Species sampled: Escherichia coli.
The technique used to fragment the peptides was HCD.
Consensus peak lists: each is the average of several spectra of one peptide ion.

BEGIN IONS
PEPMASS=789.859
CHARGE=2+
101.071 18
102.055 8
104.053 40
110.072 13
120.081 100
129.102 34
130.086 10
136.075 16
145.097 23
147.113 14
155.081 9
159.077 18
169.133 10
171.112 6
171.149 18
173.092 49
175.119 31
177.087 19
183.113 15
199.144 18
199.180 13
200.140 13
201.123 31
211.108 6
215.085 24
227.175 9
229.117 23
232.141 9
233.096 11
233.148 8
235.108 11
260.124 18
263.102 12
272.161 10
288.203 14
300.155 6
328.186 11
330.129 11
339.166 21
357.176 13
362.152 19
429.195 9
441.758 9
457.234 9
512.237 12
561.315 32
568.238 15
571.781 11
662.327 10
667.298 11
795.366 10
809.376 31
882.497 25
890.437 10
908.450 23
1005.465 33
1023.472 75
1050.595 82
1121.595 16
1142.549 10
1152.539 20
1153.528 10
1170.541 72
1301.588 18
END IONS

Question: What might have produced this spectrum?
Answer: EVQVSHEVDFMTAS
Certainty: 99%
Other possibilities: none

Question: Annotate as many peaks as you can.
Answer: y2 177.09, b2 229.12, b3 357.18, b7 809.38, b8 908.45, b9 1023.47, b9^2 512.24, b10 1170.54, b11 1301.59, y2-H2O 159.08, y3-H2O 260.12, y12-NH3^2 667.30, b2-H2O 211.11, b3-H2O 339.17, b6-H2O 662.33, b8-H2O 890.44, b9-H2O 1005.47, b10-H2O 1152.54, b10-NH3 1153.53, a1 102.06, a2 201.12, a10 1142.55, int(TA-CO) 145.10, int(TA-H2O) 155.08, int(TA) 173.09, int(MT-H2O) 215.09, int(MT) 233.10, int(DF-CO) 235.11, int(DF) 263.10, Q immonium 101.07, M immonium 104.05, H immonium 110.07, F immonium 120.08